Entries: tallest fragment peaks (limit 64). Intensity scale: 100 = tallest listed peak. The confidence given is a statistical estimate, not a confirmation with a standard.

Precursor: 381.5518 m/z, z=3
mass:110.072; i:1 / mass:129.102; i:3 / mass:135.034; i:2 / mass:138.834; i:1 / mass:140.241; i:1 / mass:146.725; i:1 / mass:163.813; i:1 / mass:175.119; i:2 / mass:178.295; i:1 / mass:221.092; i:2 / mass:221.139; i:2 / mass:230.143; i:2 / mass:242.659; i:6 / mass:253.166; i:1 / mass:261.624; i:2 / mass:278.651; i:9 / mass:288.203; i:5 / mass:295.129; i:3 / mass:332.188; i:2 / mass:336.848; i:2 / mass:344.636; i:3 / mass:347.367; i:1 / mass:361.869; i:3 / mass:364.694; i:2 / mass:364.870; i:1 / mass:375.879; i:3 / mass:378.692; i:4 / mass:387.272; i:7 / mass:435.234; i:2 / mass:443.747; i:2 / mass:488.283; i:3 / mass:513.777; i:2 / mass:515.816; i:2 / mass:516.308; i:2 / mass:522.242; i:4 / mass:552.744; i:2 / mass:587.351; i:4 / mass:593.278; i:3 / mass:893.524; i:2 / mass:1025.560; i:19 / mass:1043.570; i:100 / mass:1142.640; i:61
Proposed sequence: QRRDAELRV
Conf.: secure
Mods: none
Mass error: +1.7 ppm
Share of listed intensity explained: 39%
Cleavages seen: 5 of 8
From protein: CAP-Gly domain-containing linker protein 2 (CLIP2, Q9UDT6)
Organism: Homo sapiens
Precursor neutral mass: 1141.634 Da
Order not fixed by the main ion series: Q1-R3, A5-E6
Annotated peaks: b3^2+ 221.14 | b4^2+ 278.65 | precursor-NH3^3+ 375.88 | b6^2+ 378.69 | y3 387.27 | b7^2+ 435.23 | y5 587.35 | b8 1025.56 | precursor 1142.64

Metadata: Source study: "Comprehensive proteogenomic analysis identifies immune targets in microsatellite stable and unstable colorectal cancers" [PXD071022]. Sample organism: Homo sapiens. Sample details: material: primary tumor tissue (colon); clinical group: colorectal adenocarcinoma; extract: HLA class I peptides (W6/32 immunoprecipitation). Digestion enzyme: none used. Acquisition was done on Orbitrap Ascend.